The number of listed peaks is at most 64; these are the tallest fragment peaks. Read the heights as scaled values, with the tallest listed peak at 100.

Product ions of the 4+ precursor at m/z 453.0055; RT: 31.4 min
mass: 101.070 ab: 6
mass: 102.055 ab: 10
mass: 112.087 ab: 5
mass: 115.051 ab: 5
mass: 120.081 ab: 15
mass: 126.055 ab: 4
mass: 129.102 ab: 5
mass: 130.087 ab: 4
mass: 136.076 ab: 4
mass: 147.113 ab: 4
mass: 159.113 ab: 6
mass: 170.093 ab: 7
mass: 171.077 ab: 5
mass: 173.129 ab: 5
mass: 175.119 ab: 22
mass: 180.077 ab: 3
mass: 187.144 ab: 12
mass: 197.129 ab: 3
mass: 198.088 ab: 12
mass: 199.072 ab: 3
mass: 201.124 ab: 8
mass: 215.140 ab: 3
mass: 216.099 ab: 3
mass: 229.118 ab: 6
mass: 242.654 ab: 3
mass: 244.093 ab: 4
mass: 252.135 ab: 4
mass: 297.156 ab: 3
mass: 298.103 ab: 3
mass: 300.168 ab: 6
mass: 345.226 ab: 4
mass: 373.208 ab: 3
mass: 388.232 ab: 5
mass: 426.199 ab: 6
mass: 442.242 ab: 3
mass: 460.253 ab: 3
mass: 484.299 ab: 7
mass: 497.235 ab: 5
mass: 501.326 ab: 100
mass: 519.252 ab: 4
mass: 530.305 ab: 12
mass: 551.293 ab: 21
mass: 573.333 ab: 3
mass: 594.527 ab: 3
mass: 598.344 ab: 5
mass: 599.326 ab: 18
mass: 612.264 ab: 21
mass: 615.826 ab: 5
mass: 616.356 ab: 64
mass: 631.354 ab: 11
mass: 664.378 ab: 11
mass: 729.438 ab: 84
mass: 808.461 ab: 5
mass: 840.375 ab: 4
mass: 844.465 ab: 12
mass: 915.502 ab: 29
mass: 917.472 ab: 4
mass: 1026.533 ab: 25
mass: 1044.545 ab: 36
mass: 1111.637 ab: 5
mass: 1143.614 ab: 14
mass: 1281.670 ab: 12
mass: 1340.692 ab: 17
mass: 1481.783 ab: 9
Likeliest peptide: TIITVAHRPSTISAADR
ID confidence: strong
Runners-up: none close
Modified residues: none
Chemical formula: C77H133N25O25
Matched intensity: 11%
Backbone bonds with an ion: 6 of 16
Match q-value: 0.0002
Protein: ABC transporter ATP-binding protein (FUT82_14280, A0A0B7GWR6)
Protein positions: 530-546
Stretches of unproven order: T1-I2, T4-V5, A6-R8, P9-I12, S13-D16
Fragment annotation:
mass: 101.070 ab: 6 ann: unknown
mass: 102.055 ab: 10 ann: unknown
mass: 112.087 ab: 5 ann: imm R-NH3
mass: 115.051 ab: 5 ann: unknown
mass: 120.081 ab: 15 ann: unknown
mass: 126.055 ab: 4 ann: unknown
mass: 129.102 ab: 5 ann: unknown
mass: 130.087 ab: 4 ann: unknown
mass: 136.076 ab: 4 ann: unknown
mass: 147.113 ab: 4 ann: unknown
mass: 159.113 ab: 6 ann: unknown
mass: 170.093 ab: 7 ann: unknown
mass: 171.077 ab: 5 ann: unknown
mass: 173.129 ab: 5 ann: unknown
mass: 175.119 ab: 22 ann: y1
mass: 180.077 ab: 3 ann: unknown
mass: 187.144 ab: 12 ann: a2
mass: 197.129 ab: 3 ann: b2-H2O
mass: 198.088 ab: 12 ann: unknown
mass: 199.072 ab: 3 ann: unknown
mass: 201.124 ab: 8 ann: unknown
mass: 215.140 ab: 3 ann: b2
mass: 216.099 ab: 3 ann: unknown
mass: 229.118 ab: 6 ann: unknown
mass: 242.654 ab: 3 ann: unknown
mass: 244.093 ab: 4 ann: unknown
mass: 252.135 ab: 4 ann: unknown
mass: 297.156 ab: 3 ann: unknown
mass: 298.103 ab: 3 ann: unknown
mass: 300.168 ab: 6 ann: unknown
mass: 345.226 ab: 4 ann: unknown
mass: 373.208 ab: 3 ann: unknown
mass: 388.232 ab: 5 ann: unknown
mass: 426.199 ab: 6 ann: unknown
mass: 442.242 ab: 3 ann: unknown
mass: 460.253 ab: 3 ann: unknown
mass: 484.299 ab: 7 ann: unknown
mass: 497.235 ab: 5 ann: unknown
mass: 501.326 ab: 100 ann: unknown
mass: 519.252 ab: 4 ann: y5
mass: 530.305 ab: 12 ann: b10-NH3++
mass: 551.293 ab: 21 ann: unknown
mass: 573.333 ab: 3 ann: unknown
mass: 594.527 ab: 3 ann: unknown
mass: 598.344 ab: 5 ann: unknown
mass: 599.326 ab: 18 ann: unknown
mass: 612.264 ab: 21 ann: unknown
mass: 615.826 ab: 5 ann: unknown
mass: 616.356 ab: 64 ann: unknown
mass: 631.354 ab: 11 ann: unknown
mass: 664.378 ab: 11 ann: unknown
mass: 729.438 ab: 84 ann: unknown
mass: 808.461 ab: 5 ann: unknown
mass: 840.375 ab: 4 ann: unknown
mass: 844.465 ab: 12 ann: unknown
mass: 915.502 ab: 29 ann: unknown
mass: 917.472 ab: 4 ann: y9
mass: 1026.533 ab: 25 ann: unknown
mass: 1044.545 ab: 36 ann: unknown
mass: 1111.637 ab: 5 ann: unknown
mass: 1143.614 ab: 14 ann: unknown
mass: 1281.670 ab: 12 ann: y12
mass: 1340.692 ab: 17 ann: unknown
mass: 1481.783 ab: 9 ann: y14

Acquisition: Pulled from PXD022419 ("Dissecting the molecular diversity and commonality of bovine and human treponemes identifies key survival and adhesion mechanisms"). Conditions of this sample: organism: Treponema phagedenis; material: cell pellet. Protein cleavage by trypsin. The instrument in this experiment was Q Exactive.